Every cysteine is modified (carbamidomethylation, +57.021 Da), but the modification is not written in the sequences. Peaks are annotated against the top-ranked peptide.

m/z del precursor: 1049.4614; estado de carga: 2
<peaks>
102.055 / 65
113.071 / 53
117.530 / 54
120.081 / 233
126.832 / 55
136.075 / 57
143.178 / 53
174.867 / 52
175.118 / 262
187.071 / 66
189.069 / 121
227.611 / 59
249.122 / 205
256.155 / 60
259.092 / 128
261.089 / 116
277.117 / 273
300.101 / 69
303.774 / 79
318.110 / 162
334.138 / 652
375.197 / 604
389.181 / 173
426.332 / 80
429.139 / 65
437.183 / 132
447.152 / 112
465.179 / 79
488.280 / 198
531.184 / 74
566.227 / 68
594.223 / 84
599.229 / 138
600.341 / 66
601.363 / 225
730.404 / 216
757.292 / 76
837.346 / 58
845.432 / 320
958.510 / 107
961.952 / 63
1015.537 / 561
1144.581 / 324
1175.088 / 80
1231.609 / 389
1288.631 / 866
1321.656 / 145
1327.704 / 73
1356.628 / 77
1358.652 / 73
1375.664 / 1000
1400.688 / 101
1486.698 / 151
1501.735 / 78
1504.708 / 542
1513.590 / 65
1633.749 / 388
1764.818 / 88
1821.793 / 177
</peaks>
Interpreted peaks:
- 1375.664: y13
- 1288.631: y12
- 334.138: b3
- 375.197: y3
- 1015.537: y9
- 1504.708: y14
- 1231.609: y11
- 1633.749: y15
- 1144.581: y10
- 845.432: y7
- 277.117: b2
- 175.118: y1
- 120.081: imm F
- 601.363: y5
- 730.404: y6
- 249.122: a2
- 488.280: y4
- 1821.793: y17
- 318.110: int(EGM)
- 1486.698: y14-H2O
- 437.183: a4
- 259.092: int(EE)
- 189.069: int(GM)
- 261.089: int(ME)
- 447.152: int(EGME)
- 958.510: y8
- 594.223: b5
- 465.179: b4
- 300.101: int(EGM-H2O)
- 566.227: a5
- 187.071: int(EG)
- 102.055: imm E
Interpretation: FEGMEESGSEGLDELIAER - 99%
PTMs: none
Formula: C87H136N22O36S
Theoretical neutral mass: 2096.9208 Da
Mass error: -6.0 ppm
Intensity explained: 81%
Cleavages seen: 16 of 18
From protein: Cytosolic non-specific dipeptidase-like isoform X1 (LOC116307316, A0A6P8J1E9)
Residues: 164-182
Precursor neutral mass: 2096.908 Da
Peptide ends: one end was not made by the enzyme

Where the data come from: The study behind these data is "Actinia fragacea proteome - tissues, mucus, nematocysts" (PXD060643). The sample comes from Actinia fragacea. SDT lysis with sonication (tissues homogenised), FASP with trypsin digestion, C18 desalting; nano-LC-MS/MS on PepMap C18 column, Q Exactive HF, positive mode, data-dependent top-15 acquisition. Experimental condition: extract: SDT buffer protein extract, trypsin digest. For digestion, trypsin was used. The measurements used Q Exactive HF as the mass spectrometer and HCD for fragmentation.